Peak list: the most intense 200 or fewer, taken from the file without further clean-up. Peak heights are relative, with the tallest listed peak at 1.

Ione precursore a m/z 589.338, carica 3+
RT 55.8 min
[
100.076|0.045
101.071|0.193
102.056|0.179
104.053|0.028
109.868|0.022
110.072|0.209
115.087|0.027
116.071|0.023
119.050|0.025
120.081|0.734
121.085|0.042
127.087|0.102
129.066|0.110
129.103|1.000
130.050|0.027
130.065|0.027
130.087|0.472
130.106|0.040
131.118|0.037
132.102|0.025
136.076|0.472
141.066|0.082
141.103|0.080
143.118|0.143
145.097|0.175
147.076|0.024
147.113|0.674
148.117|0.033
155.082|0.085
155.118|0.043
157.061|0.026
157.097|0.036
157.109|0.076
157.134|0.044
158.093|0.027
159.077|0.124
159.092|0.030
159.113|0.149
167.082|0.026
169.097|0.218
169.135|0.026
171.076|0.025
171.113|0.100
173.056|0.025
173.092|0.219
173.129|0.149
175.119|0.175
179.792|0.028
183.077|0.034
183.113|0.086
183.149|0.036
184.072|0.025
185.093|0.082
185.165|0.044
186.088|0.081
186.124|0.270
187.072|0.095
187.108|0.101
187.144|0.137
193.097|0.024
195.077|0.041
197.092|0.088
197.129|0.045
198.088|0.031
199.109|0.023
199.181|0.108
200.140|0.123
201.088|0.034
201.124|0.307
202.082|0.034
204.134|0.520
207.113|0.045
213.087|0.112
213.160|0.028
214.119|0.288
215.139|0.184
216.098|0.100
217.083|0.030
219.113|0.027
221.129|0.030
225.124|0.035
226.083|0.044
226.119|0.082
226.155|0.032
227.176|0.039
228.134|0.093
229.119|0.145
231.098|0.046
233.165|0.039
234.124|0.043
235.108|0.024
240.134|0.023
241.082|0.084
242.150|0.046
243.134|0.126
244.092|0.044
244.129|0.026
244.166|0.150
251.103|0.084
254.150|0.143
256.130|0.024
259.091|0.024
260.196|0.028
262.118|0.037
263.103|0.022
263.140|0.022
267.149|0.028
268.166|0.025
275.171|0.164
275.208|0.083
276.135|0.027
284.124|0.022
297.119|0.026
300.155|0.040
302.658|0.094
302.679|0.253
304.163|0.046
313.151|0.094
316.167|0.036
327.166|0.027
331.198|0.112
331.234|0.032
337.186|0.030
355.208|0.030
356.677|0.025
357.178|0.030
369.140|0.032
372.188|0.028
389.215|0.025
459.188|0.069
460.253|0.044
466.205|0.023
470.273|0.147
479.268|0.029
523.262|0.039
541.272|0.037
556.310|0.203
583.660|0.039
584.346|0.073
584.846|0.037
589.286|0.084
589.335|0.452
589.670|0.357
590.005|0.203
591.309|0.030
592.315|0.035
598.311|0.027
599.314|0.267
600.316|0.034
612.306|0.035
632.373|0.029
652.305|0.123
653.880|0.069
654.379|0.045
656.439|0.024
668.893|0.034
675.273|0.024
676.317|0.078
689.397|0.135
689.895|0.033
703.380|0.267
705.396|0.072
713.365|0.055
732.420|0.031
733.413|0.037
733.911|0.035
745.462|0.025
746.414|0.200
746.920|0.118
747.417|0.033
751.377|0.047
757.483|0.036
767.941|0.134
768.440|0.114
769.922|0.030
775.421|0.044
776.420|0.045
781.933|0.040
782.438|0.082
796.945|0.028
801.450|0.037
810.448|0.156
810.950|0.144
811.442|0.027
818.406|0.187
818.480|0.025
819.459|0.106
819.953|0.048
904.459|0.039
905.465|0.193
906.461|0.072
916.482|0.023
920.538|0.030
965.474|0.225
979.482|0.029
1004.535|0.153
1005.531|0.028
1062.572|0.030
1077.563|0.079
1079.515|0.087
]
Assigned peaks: y1 147.113, y2 204.134, y3 275.171, y4 389.215, y5 460.253, y8 801.450, y11^2 584.346, b4 470.273, b5 599.314, b11^2 653.880, b12^2 689.397, b13^2 746.414, b14^2 781.933, b15^2 810.448, y1-18 129.103, y1-17 130.087, y2-18 186.124, y2-17 187.108, y4-17 372.188, b9-17 1077.563, precursor-17^3 583.660, precursor^3 589.335, E immonium 102.056, y1+i 148.117, y11^2+i 584.846, precursor^3+i 589.670, precursor^3+2i 590.005, b5+i 600.316, b11^2+i 654.379, b12^2+i 689.895, b13^2+i 746.920, b13^2+2i 747.417, b15^2+i 810.950
Candidate peptides:
1. RAIEEPLREIVANAGK (prob. 0.90)
Formula: C76H132N24O24
Explained intensity: 33%
Bonds covered: 8 of 15
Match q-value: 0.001
Measured neutral mass: 1764.992 Da
Order not shown by the fragments: R1-E4, P6-R8, E9-V11

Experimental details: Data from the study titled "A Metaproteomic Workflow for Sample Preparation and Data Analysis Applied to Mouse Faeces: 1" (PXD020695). Conditions of this sample: organism: mouse gut metagenome; material: faeces. Protease for the digest: trypsin. Instrument = Q Exactive HF; fragmentation = HCD.